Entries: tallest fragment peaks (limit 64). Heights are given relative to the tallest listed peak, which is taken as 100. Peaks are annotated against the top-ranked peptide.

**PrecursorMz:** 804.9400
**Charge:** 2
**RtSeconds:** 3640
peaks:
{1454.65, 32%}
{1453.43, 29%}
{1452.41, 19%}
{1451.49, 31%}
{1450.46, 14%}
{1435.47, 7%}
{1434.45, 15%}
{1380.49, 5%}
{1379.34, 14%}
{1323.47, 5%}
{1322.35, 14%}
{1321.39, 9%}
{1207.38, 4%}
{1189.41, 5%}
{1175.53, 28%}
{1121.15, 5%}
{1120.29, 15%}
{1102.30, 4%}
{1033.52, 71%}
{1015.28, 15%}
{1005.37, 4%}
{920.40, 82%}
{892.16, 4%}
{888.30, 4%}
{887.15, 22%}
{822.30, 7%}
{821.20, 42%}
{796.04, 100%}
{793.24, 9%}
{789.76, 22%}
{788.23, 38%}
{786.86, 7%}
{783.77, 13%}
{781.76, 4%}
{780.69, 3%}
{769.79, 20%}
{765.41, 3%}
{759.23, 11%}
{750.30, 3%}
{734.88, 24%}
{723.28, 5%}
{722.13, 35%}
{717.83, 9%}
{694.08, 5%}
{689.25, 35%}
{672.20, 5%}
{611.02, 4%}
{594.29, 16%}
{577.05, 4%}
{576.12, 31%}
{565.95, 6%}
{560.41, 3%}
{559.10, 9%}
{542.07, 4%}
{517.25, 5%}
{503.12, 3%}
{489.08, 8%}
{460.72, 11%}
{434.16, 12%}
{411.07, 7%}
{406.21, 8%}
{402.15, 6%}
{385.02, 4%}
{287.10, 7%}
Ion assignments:
402.15: y3
489.08: y4
576.12: y5
689.25: y6
788.23: y7
887.15: y8
1175.53: y10
1322.35: y11
287.10: b1
434.16: b2
594.29: b3
722.13: b4
821.20: b5
920.40: b6
1033.52: b7
1120.29: b8
1207.38: b9
1321.39: b10
1434.45: b11
385.02: y3-NH3
559.10: y5-NH3
672.20: y6-NH3
1102.30: b8-H2O
1189.41: b9-H2O
406.21: a2
565.95: a3
694.08: a4
793.24: a5
1005.37: a7
1015.28: y9 or b7-H2O
796.04: precursor-H2O²⁺
577.05: y5 M+1
723.28: b4 M+1
822.30: b5 M+1
888.30: y8 M+1
1121.15: b8 M+1
1323.47: y11 M+1
1435.47: b11 M+1
Ranked matches:
  [TMT6plex]-GFC[Carbamidomethyl]QVVISSNLR (confidence 99%)
PTMs: a TMT 6/10/11-plex tag on the N-terminus and carbamidomethylation on C3
Elemental formula: C67[13C]4H118N19[15N]O20S
Intensity explained: 70%
Backbone bonds with an ion: 11 of 11
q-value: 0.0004
Protein: Solute carrier family 12 member 5 (Slc12a5, Q91V14)
Residues: 763-774
Taxon: Mus musculus
Neutral mass: 1607.865 Da
Order not fixed by the main ion series: none

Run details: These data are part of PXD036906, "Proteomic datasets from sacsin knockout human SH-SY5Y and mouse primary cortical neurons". Organism of origin: Mus musculus. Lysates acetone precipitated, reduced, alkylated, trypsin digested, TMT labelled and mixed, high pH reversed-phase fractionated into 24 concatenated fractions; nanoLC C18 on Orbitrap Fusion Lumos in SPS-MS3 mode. The protein sample was treated with trypsin for digestion. Fragmentation | CID. The fragment scans are low resolution (about ±0.5 m/z).